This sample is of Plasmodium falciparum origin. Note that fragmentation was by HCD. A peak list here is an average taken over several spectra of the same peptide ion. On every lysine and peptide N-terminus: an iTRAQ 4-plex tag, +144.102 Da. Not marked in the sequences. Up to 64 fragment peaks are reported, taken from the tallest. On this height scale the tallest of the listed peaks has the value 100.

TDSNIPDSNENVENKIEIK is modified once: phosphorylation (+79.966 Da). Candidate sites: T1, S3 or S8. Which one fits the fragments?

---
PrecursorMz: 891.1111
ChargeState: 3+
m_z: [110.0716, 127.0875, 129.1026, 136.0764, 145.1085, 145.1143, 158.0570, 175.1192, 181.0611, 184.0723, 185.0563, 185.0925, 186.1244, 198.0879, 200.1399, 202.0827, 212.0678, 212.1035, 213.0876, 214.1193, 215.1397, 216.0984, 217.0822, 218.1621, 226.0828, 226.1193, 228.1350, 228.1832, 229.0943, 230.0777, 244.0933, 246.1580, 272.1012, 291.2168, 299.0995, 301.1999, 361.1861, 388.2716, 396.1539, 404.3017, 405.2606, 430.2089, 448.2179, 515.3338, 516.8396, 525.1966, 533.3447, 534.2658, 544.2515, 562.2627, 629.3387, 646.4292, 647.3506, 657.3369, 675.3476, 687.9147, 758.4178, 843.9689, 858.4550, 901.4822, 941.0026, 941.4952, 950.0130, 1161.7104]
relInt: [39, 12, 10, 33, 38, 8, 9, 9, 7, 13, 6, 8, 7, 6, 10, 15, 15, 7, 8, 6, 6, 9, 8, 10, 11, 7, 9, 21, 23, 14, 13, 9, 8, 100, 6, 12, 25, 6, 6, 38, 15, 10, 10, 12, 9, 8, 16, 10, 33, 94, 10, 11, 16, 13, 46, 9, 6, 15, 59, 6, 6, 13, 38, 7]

Checked against b3 at 448.2179, b4 at 562.2627 and b5 at 675.3476: S8 fits, no fit for S3. S8 fits b2 at 361.1861, b4 at 562.2627 and b5 at 675.3476; the alternative, T1, fails to. So it is S8: TDSNIPDS(+79.97)NENVENKIEIK.

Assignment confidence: confident
Identified fragments:
291.2168 y1 +K
404.3017 y2 +I
533.3447 y3 +E
646.4292 y4 +I
516.8396 y6++ +NK
1161.7104 y7 +E
687.9147 y9++ +NV
246.1580 b1 +T
361.1861 b2 +D
448.2179 b3 +S
562.2627 b4 +N
675.3476 b5 +I
515.3338 y3-H2O
843.9689 y12-H3PO4++
901.4822 y13-H3PO4++
950.0130 y14-H3PO4++
430.2089 b3-H2O
544.2515 b4-H2O
657.3369 b5-H2O
218.1621 a1
534.2658 a4
647.3506 a5
858.4550 prec-H3PO4+++
184.0723 internal-SN-H2O
185.0925 internal-PD-CO
186.1244 internal-NV-CO
200.1399 internal-NI-CO
202.0827 internal-SN
213.0876 internal-PD
214.1193 internal-NV
216.0984 internal-NE-CO
226.0828 internal-NE-H2O
228.1350 internal-NI
244.0933 internal-NE
145.1085 whole tag